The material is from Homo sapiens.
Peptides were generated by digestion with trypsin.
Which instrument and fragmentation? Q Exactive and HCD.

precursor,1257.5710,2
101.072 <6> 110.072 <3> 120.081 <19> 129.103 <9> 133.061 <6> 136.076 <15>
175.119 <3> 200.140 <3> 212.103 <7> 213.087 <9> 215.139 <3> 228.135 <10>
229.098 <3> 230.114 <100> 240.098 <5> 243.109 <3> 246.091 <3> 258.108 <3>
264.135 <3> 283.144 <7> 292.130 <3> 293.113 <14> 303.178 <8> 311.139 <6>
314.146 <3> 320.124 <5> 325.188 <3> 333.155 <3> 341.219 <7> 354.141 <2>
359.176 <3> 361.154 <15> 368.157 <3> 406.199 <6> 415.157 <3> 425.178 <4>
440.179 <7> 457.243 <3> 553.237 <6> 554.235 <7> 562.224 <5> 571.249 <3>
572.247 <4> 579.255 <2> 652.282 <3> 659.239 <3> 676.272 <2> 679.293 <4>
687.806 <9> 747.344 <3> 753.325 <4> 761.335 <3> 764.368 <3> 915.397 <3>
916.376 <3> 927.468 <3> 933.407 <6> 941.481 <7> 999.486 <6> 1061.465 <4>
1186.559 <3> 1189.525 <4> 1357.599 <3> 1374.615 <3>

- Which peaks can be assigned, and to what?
  133.061 y1, 230.114 y2, 361.154 y3, 415.157 b4, 562.224 b5, 676.272 b6, 933.407 b8, 1061.465 b9, 1189.525 b10, 652.282 b11++, 1374.615 b12, 687.806 b12++, 761.335 b13++, 212.103 y2-H2O, 213.087 y2-NH3, 571.249 y5-NH3, 659.239 b6-NH3, 915.397 b8-H2O, 916.376 b8-NH3, 679.293 b12-NH3++, 200.140 int. LN-CO, 228.135 int. LN, 240.098 int. EQ-H2O, 243.109 int. QN, 246.091 int. NM, 258.108 int. EQ, 283.144 int. FY-CO, 293.113 int. YE, 311.139 int. FY, 314.146 int. QNA, 333.155 int. NAF, 341.219 int. ILN, 359.176 int. LNM, 406.199 int. YEI, 440.179 int. FYE, 101.072 immonium Q, 120.081 immonium F, 136.076 immonium Y

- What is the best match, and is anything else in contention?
  ADNNFNKEQQNAFYEILNMPN
Match confidence: high, 99%
Runners-up: -

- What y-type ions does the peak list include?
  y1, y2 and y3.

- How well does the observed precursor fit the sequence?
  Calculation gives m/z 1257.5713, hence an error of -0.3 ppm.

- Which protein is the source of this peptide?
  Immunoglobulin G-binding protein A (spa, P38507, Staphylococcus aureus), residues 154 to 174.